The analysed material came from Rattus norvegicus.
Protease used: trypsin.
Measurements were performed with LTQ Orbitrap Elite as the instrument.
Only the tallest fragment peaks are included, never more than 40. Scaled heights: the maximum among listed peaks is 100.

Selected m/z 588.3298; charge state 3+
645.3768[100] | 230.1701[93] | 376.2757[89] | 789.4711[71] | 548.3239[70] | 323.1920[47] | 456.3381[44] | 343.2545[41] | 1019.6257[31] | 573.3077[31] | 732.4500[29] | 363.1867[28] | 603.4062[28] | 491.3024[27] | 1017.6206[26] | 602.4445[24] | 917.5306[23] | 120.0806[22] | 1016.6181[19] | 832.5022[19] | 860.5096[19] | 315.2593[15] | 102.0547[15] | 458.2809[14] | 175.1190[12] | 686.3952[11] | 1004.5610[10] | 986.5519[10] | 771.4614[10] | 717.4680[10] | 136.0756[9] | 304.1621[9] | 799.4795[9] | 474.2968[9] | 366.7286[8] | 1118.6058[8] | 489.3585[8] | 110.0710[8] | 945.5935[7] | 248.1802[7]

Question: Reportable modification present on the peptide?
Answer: Yes, the peptide is modified: a TMT 6/10/11-plex tag on the N-terminus and a TMT 6/10/11-plex tag on K13.

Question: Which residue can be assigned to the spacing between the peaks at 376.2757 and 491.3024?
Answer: The gap equals 115.0267 and corresponds to aspartate (D), which has a residue mass of 115.0269.

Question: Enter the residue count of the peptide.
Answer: 13 residues in total.

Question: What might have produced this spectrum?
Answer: [TMT6plex]-LLFEGAGSNPGDK[TMT6plex], probability 99%

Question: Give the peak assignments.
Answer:
| m/z | ion |
|---|---|
| 376.2757 | y(1) |
| 491.3024 | y(2) |
| 548.3239 | y(3) |
| 645.3768 | y(4) |
| 323.1920 | y(4)²⁺ |
| 343.2545 | b(1) |
| 456.3381 | b(2) |
| 603.4062 | b(3) |
| 732.4500 | b(4) |
| 789.4711 | b(5) |
| 860.5096 | b(6) |
| 917.5306 | b(7) |
| 1004.5610 | b(8) |
| 1118.6058 | b(9) |
| 771.4614 | b(5)-H2O |
| 986.5519 | b(8)-H2O |
| 315.2593 | a(1) |
| 102.0547 | E immonium |
| 120.0806 | F immonium |
| 230.1701 | tag ion |

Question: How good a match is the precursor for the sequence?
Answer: Since the calculated m/z is 588.3295, the error works out to +0.5 ppm.

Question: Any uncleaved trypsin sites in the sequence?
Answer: There are none.